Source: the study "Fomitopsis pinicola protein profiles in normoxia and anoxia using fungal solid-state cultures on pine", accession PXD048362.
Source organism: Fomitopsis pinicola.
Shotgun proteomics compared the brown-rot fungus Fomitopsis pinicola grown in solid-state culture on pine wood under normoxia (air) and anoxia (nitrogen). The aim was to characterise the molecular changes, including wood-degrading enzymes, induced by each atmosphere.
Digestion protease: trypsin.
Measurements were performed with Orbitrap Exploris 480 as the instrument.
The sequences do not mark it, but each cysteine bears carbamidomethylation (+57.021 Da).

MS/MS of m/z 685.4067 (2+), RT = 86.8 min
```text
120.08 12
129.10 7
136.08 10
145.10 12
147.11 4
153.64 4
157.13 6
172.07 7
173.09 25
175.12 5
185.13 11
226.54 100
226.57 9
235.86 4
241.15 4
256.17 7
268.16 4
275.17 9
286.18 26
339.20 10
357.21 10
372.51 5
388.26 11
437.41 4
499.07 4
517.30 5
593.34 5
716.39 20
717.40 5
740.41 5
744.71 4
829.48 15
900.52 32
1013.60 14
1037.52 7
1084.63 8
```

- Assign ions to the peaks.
  147.11,y1 +K
275.17,y3 +GA
388.26,y4 +L
517.30,y5 +E
716.39,y7 +AQ
829.48,y8 +I
900.52,y9 +A
1013.60,y10 +L
1084.63,y11 +A
173.09,b2 +TA
286.18,b3 +L
357.21,b4 +A
129.10,y1-H2O
339.20,b4-H2O
145.10,a2
157.13,int AL-CO
185.13,int AL
256.17,int ALA

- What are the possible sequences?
  TALALAIAQELGAK
Match confidence: secure, 99%

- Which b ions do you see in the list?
  b2, b3 and b4.

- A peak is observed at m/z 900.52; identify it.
  At m/z 900.52: y9, corresponding to the last 9 residues (AIAQELGAK), charge 1+.